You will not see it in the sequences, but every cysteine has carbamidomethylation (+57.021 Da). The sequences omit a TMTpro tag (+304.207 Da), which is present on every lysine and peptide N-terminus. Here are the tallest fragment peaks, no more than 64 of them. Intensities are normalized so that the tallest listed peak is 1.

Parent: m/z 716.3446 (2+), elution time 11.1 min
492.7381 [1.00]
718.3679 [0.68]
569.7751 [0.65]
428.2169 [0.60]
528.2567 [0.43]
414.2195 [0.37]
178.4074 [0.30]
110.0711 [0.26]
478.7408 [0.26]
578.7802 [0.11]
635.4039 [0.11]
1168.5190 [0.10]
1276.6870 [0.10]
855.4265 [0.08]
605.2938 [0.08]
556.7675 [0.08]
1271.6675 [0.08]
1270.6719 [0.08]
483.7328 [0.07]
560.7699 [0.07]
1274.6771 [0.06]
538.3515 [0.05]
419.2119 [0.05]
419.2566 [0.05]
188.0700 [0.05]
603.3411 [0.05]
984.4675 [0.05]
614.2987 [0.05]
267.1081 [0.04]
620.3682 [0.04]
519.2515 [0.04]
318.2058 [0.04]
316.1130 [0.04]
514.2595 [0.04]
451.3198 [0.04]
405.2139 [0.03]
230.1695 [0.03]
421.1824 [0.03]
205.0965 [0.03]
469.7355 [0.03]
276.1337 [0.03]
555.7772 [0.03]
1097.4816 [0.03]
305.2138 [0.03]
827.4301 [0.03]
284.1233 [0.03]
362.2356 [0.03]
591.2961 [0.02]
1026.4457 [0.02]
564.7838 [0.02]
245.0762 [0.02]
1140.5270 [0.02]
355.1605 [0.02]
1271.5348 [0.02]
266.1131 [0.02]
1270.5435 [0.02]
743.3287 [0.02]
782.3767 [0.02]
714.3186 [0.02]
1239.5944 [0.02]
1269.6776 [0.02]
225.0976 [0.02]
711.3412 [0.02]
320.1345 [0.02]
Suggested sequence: GGPSDHEATAW
Certainty: 99%
Runners-up: nothing close
Mods: only the fixed ones
Intensity explained: 65%
Species: Homo sapiens
Observed mass: 1430.675 Da
Termini: one end was not made by the enzyme
Residues the ladder does not order: P3-S4
Annotation: 110.0711: Imm-H, 205.0965: y(1)+, 267.1081: internal HE, 276.1337: y(2)+, 305.2138: intact tag, 362.2356: b(1)+, 419.2119: b(6)-H2O++, 419.2566: b(2)+, 428.2169: b(6)++, 483.7328: b(7)-H2O++, 492.7381: b(7)++, 519.2515: b(8)-H2O++, 528.2567: b(8)++, 569.7751: b(9)-H2O++, 578.7802: b(9)++, 603.3411: b(4)+, 605.2938: b(10)-H2O++, 614.2987: b(10)++, 714.3186: y(6)+, 718.3679: b(5)+, 827.4301: a(6)+, 855.4265: b(6)+, 984.4675: b(7)+

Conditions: Derived from Homo sapiens. The digesting enzyme was trypsin. Fragmentation by HCD; spectra measured on Orbitrap Fusion Lumos.